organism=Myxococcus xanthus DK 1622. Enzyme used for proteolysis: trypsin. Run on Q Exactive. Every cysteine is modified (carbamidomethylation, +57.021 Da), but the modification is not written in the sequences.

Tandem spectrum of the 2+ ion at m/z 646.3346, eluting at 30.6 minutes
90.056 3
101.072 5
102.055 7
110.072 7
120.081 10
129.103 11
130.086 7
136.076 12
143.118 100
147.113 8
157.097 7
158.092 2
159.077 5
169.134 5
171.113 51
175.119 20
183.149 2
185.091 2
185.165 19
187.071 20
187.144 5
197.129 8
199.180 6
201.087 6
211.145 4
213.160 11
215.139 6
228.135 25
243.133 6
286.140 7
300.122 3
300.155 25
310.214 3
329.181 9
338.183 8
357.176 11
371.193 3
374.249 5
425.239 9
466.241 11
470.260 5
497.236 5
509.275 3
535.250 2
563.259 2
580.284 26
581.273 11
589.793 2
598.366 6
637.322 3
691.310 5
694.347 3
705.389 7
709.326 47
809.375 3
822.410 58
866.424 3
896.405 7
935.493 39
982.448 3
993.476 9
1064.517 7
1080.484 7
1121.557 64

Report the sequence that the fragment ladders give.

Precursor m/z = 646.3346, charge = 2+, neutral mass = 1290.655 Da.

y series, C-terminal end first, starting from the mass of water plus a proton (19.018):
y1 175.119: +156.101 = R
y2 338.183: +163.064 = Y
y3 466.241: +128.058 = Q
y4 580.284: +114.043 = N
y5 709.326: +129.042 = E
y6 822.410: +113.084 = L/I
y7 935.493: +113.083 = L/I
y? 1121.557: +186.064 = a gap that may be W, or A + D, or E + G (this step gives no order)
Interval from the last y ion to the full peptide (MH+): 170.10 = a gap that may be A + V, or G + L/I (this step gives no order)

b series read N-terminus first; origin at a proton (1.007):
b2 171.113: +170.106 = a gap that may be A + V, or G + L/I (this step gives no order)
b3 228.135: +57.022 = G
b4 357.176: +129.041 = E
b5 470.260: +113.084 = L/I

Combined: {170.106}GELLENQYR. These steps give only the mass of each gap. I and L are not distinguished.

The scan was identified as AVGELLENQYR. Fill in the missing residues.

AV accounts for the 170.106 gap (calc. 170.106).
Calculated mass 1290.657 Da; observed 1290.655 Da.

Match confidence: 0.99
Explained peaks:
- y1, 175.119
- y2, 338.183
- y3, 466.241
- y4, 580.284
- y5, 709.326
- y6, 822.410
- y7, 935.493
- y9, 1121.557
- b2, 171.113
- b3, 228.135
- b4, 357.176
- b5, 470.260
- y1-17, 158.092
- y4-17, 563.259
- y5-18, 691.310
- a2, 143.118
- a4, 329.181
- int. VG-28, 129.103
- int. VG, 157.097
- int. GE-28, 159.077
- int. GE, 187.071
- int. EL-28, 215.139
- int. EL, 243.133
- int. VGE, 286.140
- int. GEL, 300.155
- immonium Q, 101.072
- immonium E, 102.055
- immonium Y, 136.076